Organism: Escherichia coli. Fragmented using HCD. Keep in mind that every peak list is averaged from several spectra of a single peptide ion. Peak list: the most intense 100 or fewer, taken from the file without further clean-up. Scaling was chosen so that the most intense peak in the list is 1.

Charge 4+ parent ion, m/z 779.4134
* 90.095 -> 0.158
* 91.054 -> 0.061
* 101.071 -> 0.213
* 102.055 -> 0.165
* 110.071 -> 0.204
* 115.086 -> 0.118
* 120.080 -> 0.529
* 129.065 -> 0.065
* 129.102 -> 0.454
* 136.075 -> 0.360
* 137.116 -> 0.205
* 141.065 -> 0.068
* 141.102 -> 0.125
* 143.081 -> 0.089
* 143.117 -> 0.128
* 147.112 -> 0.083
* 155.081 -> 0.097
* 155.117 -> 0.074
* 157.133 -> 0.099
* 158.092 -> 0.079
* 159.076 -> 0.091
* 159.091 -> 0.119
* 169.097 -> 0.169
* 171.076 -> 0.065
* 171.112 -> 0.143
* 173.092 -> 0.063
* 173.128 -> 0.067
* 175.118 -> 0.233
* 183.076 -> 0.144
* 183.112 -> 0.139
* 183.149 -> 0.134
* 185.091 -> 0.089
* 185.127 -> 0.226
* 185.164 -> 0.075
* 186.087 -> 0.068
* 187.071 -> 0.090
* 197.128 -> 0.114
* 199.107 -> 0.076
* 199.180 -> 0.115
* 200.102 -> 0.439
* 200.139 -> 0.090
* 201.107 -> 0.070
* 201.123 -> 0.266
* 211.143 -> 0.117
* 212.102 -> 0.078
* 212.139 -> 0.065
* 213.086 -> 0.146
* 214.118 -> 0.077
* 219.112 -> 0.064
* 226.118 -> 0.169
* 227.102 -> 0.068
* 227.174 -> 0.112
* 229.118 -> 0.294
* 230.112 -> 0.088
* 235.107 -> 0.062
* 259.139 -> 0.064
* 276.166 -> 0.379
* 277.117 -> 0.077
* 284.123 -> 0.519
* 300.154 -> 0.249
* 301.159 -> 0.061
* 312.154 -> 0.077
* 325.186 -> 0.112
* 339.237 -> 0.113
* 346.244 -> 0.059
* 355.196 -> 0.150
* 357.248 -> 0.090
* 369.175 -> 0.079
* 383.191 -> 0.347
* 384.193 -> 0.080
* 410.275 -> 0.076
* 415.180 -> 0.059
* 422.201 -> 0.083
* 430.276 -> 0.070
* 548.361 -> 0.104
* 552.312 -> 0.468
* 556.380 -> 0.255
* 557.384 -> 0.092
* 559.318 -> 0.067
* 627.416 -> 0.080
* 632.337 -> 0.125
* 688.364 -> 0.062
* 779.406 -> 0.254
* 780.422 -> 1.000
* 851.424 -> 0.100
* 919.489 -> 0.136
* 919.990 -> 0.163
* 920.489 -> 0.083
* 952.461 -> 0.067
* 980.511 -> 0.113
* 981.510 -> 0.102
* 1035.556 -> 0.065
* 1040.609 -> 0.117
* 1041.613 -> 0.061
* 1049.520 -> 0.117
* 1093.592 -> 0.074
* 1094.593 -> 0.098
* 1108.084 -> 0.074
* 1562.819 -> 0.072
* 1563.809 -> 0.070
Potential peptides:
  LDANLKDFEAQLASTETQVGNELAPLK[Methyl]GK | 85%
Mods: methylation on K27 | Explained intensity: 22% | Bonds covered: 7 of 28 | Protein's organism: Escherichia coli | Order not fixed by the main ion series: L1-D2, N4-V19, G20-L23, P25-L26, K27-G28
Annotated peaks: imm(Q) 101.071; imm(E) 102.055; imm(F) 120.080; y1-H2O 129.102; y1 147.112; a2 201.123; b2 229.118; b3 300.154; b3 13C 301.159; y3 346.244; y5 556.380; y5 13C 557.384; y6 627.416; precursor^4+ 779.406; y10 1040.609; y10 13C 1041.613